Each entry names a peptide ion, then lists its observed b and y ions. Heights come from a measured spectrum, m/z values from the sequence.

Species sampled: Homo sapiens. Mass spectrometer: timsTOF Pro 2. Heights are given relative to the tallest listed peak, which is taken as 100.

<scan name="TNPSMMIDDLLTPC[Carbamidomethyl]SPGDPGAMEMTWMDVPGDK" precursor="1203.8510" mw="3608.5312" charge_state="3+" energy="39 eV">
<mz_array>416.214 630.309 761.350 775.348 832.859 890.373 967.410 1005.402 1139.468 1189.992 1231.570 1332.617 1589.701</mz_array>
<intensity_array>71 89 26 34 84 80 65 52 77 100 30 64 12</intensity_array>
<ann>"y4" "y6" "y7" "b7" "y15++" "b8" "y18++" "b9" "y21++" "y22++" "b11" "b12" "b14"</ann>
</scan>

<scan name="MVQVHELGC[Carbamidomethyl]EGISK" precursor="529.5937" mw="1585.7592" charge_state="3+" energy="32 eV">
<mz_array>234.145 404.250 533.293 565.269 595.302 693.324 750.345 863.429 992.472 1129.531</mz_array>
<intensity_array>90 100 55 93 83 31 91 39 41 32</intensity_array>
<ann>"y2" "y4" "y5" "y10++" "b5" "y6" "y7" "y8" "y9" "y10"</ann>
</scan>

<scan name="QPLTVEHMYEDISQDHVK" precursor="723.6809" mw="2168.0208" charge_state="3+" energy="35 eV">
<mz_array>339.203 383.240 471.238 498.267 535.759 626.326 713.358 751.341 805.420 815.862 826.442 865.396 915.920 941.469 972.462 1070.511 1233.575 1343.594</mz_array>
<intensity_array>49 67 69 81 32 60 54 70 44 81 70 50 25 91 54 38 100 20</intensity_array>
<ann>"b3" "y3" "y8++" "y4" "y9++" "y5" "y6" "y12++" "b7" "y13++" "y7" "y14++" "y15++" "y8" "y16++" "y9" "y10" "b11"</ann>
</scan>

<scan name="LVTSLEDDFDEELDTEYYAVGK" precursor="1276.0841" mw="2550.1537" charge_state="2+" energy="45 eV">
<mz_array>204.134 303.203 374.240 537.303 643.366 873.420 1045.484 1158.568 1264.558 1287.610 1531.680</mz_array>
<intensity_array>100 88 47 58 44 23 60 74 41 63 22</intensity_array>
<ann>"y2" "y3" "y4" "y5" "b6" "b8" "y9" "y10" "b11" "y11" "y13"</ann>
</scan>

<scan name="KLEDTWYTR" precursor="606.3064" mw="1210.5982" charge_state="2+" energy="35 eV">
<mz_array>242.186 276.167 371.229 439.230 486.256 625.309 726.357 841.384 970.427 1083.510</mz_array>
<intensity_array>75 100 9 64 71 49 42 83 96 83</intensity_array>
<ann>"b2" "y2" "b3" "y3" "b4" "y4" "y5" "y6" "y7" "y8"</ann>
</scan>

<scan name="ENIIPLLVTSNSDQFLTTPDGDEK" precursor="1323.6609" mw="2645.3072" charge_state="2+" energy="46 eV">
<mz_array>357.177 660.284 761.331 793.482 862.379 993.598</mz_array>
<intensity_array>55 99 100 54 84 64</intensity_array>
<ann>"b3" "y6" "y7" "b7" "y8" "b9"</ann>
</scan>

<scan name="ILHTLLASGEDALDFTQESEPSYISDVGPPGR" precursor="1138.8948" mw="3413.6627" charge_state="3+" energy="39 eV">
<mz_array>329.193 426.246 483.267 575.809 578.366 582.336 611.327 622.817 667.869 687.338 691.450 697.363 725.383 730.854 762.487 784.395 798.917 849.441 859.405 897.479 909.929 913.470 977.991 983.463 1021.508 1035.583 1060.542 1086.029 1133.037 1134.555 1147.574 1178.071 1221.647 1244.627 1283.583 1316.145 1327.099 1359.661 1373.670 1417.174 1449.758 1460.702 1466.709 1495.219 1589.744 1596.827</mz_array>
<intensity_array>29 26 100 19 15 4 12 86 20 20 20 15 20 3 13 25 12 22 17 31 12 25 34 18 41 17 19 34 15 24 7 15 22 45 8 12 15 16 14 20 3 3 28 17 6 8</intensity_array>
<ann>"y3" "y4" "y5" "b11++" "b5" "y6" "b12++" "y12++" "b13++" "y13++" "b6" "y7" "b14++" "y14++" "b7" "y8" "b15++" "b16++" "y16++" "y9" "y17++" "b17++" "b18++" "y18++" "b19++" "b10" "y10" "b20++" "y21++" "b21++" "y11" "b22++" "b12" "y12" "y24++" "b24++" "y25++" "b25++" "y13" "b26++" "b14" "y14" "b27++" "b28++" "y15" "b15"</ann>
</scan>

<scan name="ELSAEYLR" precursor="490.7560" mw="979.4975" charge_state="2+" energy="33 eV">
<mz_array>451.266 580.309 651.346 738.378 851.462</mz_array>
<intensity_array>44 60 51 100 21</intensity_array>
<ann>"y3" "y4" "y5" "y6" "y7"</ann>
</scan>

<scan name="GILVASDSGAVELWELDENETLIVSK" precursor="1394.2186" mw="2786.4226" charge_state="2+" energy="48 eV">
<mz_array>333.213 446.297 454.302 656.361 871.452 970.520 1099.563 1147.584 1260.668</mz_array>
<intensity_array>48 63 33 100 90 59 39 67 38</intensity_array>
<ann>"y3" "y4" "b5" "b7" "b10" "b11" "b12" "y10" "y11"</ann>
</scan>

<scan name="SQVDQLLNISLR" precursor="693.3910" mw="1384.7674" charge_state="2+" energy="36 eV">
<mz_array>488.319 558.252 671.336 784.420 828.530 898.463 956.589</mz_array>
<intensity_array>22 59 53 82 48 100 48</intensity_array>
<ann>"y4" "b5" "b6" "b7" "y7" "b8" "y8"</ann>
</scan>

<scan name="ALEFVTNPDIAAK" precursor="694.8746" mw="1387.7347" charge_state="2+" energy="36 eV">
<mz_array>289.187 314.171 461.239 560.308 614.351 728.394 775.398 829.441 928.510 1075.578 1204.621</mz_array>
<intensity_array>40 91 59 29 75 92 8 100 28 63 85</intensity_array>
<ann>"y3" "b3" "b4" "b5" "y6" "y7" "b7" "y8" "y9" "y10" "y11"</ann>
</scan>